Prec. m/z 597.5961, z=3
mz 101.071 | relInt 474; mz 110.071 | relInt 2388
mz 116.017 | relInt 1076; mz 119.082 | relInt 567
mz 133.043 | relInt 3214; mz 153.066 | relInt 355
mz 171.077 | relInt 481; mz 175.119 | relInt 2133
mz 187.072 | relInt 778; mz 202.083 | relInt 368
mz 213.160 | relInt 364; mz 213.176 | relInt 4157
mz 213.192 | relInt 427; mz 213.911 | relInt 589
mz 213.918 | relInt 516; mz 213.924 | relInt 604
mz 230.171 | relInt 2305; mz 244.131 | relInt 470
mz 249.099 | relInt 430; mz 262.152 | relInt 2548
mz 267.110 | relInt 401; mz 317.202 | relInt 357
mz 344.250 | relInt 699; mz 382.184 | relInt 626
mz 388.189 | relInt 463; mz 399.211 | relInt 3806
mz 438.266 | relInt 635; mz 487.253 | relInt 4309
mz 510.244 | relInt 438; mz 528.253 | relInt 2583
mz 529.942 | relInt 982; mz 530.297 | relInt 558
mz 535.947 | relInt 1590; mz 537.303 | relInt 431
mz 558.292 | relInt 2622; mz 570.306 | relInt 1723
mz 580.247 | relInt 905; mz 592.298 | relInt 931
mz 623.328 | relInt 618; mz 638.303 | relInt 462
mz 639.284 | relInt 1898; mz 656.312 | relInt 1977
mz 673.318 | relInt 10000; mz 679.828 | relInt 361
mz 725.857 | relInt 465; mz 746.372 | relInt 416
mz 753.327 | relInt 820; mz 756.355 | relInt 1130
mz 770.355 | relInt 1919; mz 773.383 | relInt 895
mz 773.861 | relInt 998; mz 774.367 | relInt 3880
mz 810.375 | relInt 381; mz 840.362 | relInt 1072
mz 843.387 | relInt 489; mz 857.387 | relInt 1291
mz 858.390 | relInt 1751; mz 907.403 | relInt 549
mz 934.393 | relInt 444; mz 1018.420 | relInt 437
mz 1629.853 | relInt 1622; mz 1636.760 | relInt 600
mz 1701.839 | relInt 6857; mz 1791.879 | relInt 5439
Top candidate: (tmt)-PC(cam)ADTC(cam)SNQEHSR (high, 99%)
Mods: a TMT 6/10/11-plex tag on the N-terminus, carbamidomethylation on C2 and carbamidomethylation on C6
Molecular formula: C66[13C]4H112N23[15N]O27S2
Explained intensity: 58%
Bonds covered: 11 of 12
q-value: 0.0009
Source protein: Mucin-5AC (MUC5AC, P98088)
Residues: 350-362
Precursor neutral mass: 1789.766 Da
Cleavage: one end was not made by the enzyme
Order taken from the database: P1-C2
Fragment matches: 101.071 is imm Q | 110.071 is imm H | 133.043 is imm C(cam) | 175.119 is y(1) | 187.072 is AD internal | 202.083 is SN internal | 230.171 is whole tag | 249.099 is EH-H2O internal | 262.152 is y(2) | 267.110 is EH internal | 382.184 is y(3)-NH3 | 399.211 is y(3) | 487.253 is b(2) | 510.244 is y(4)-H2O | 528.253 is y(4) | 530.297 is a(3) | 558.292 is b(3) | 638.303 is y(5)-H2O | 639.284 is y(5)-NH3 | 656.312 is y(5) | 673.318 is b(4) | 746.372 is a(5) | 753.327 is y(6)-NH3 | 756.355 is b(5)-H2O | 770.355 is y(6) | 774.367 is b(5) | 840.362 is y(7)-NH3 | 857.387 is y(7) | 934.393 is b(6)

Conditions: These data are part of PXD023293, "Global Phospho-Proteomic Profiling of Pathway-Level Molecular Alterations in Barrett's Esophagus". Sample: Homo sapiens. Sample conditions: material: esophageal biopsy; multiplexed: Barrett's esophagus, paired adjacent normal and non-Barrett's control biopsies. The peptides result from digestion with trypsin. Source instrument: Q Exactive HF-X. Fragments with a clear isotope pattern were recalculated as singly charged ions.